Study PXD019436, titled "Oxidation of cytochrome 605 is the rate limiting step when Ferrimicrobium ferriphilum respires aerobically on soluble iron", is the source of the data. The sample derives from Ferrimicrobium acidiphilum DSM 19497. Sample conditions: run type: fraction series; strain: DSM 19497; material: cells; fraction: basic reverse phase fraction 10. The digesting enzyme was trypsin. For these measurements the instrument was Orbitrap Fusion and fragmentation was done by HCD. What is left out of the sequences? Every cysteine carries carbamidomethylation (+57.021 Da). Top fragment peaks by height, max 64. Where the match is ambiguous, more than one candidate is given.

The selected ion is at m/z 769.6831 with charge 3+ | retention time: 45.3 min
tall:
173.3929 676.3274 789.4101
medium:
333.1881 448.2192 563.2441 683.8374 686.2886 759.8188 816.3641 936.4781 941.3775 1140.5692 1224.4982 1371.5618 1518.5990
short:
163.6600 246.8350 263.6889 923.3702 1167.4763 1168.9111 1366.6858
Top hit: EHEPWFDPEGFFIIDN(+0.98)GTR
Estimated probability: 0.99
Modified residues: deamidation on N16; Elemental formula: C107H143N25O33; Error: -0.2 ppm; Explained intensity: 74%; Backbone bonds with an ion: 9 of 18; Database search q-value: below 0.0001; Source protein: Mycothiol synthase (mshD3, A0A0D8FUG1); Neutral mass: 2306.027 Da; Stretches of unproven order: E1-D7, P8-E9, G17-R19
Matched peaks: 676.33 y6, 789.41 y7, 936.48 y8, 563.24 y5, 1371.56 b11, 941.38 b7, 1224.50 b10, 448.22 y4, 683.84 y12(2+), 1140.57 y10, 686.29 b11(2+), 333.19 y3, 816.36 b13(2+), 759.82 b12(2+), 1167.48 b9, 923.37 b7-H2O